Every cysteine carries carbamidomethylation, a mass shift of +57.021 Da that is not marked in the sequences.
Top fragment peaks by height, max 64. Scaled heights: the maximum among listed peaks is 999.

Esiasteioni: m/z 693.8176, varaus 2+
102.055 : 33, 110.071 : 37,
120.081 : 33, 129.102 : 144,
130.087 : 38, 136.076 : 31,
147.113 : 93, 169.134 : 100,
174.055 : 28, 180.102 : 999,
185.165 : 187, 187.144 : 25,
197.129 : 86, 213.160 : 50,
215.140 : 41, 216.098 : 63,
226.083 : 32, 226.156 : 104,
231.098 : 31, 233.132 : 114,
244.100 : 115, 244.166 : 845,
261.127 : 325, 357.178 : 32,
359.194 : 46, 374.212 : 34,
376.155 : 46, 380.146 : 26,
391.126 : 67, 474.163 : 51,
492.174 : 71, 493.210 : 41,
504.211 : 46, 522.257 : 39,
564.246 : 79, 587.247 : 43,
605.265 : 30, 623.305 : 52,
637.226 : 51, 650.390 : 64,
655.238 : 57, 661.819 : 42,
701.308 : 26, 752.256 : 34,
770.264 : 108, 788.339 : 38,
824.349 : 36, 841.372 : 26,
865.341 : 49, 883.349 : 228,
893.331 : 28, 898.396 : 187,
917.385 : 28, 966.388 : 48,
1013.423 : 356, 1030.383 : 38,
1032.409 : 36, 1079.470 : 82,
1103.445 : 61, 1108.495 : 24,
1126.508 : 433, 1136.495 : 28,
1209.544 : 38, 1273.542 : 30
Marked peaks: no ion series assigned
Proposed peptides: unassigned
Precursor neutral mass: 1385.621 Da

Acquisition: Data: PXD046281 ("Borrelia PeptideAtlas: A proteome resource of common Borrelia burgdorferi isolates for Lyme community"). The sample was taken from Borreliella burgdorferi. Sample details: run type: fraction series; strain: B31-5A4; extract: total proteome, high pH reversed-phase fractionation; fraction: fraction 2.